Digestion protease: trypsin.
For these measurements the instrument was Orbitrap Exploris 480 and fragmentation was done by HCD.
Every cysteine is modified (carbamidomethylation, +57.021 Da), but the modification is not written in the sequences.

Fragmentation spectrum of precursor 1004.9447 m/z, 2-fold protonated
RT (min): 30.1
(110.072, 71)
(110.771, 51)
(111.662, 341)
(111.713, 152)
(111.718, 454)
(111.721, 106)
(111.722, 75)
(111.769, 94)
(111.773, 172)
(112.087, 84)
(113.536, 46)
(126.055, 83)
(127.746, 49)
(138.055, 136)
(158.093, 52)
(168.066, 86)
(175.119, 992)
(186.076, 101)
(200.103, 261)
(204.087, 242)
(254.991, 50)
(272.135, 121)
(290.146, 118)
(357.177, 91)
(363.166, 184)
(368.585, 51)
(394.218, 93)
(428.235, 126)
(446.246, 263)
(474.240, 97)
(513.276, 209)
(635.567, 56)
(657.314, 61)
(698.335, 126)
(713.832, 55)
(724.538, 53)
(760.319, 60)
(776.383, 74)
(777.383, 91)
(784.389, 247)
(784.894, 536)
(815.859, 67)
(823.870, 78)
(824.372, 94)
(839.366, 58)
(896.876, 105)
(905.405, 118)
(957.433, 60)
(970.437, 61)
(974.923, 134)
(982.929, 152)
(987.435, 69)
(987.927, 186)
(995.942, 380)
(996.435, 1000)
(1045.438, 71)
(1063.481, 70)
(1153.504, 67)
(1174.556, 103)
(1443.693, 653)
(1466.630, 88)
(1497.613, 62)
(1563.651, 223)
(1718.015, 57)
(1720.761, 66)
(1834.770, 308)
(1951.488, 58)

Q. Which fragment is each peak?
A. parent-NH3++ (996.435); y1 (175.119); parent-H2O++ (995.942); b16 (1834.770); y3 (446.246); b2 (200.103); b14 (1563.651); b3 (363.166); y5 (698.335); y3-H2O (428.235); y2-H2O (272.135); y2 (290.146); y15++ (905.405); y15-NH3++ (896.876); y14++ isotope (824.372); y13-NH3 (1466.630); immonium R-NH3 (112.087); y14++ (823.870); immonium H (110.072); y10-NH3 (1153.504); b7 (839.366); y12++ (713.832); y1-NH3 (158.093)

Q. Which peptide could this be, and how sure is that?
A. AQYYGQQQTGGEHDRDR
Estimated probability: 99%

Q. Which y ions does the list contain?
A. y1, y2, y3, y5, y12, y14 and y15.

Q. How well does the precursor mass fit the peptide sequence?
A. Error -1.7 ppm vs. calculated m/z 1004.9464.

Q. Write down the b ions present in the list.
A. b2, b3, b7, b14 and b16.

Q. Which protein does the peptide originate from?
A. Oleosin (Q2F3K0, Brassica napus), residues 163 to 179 (not unique: other genes encoding it, 2).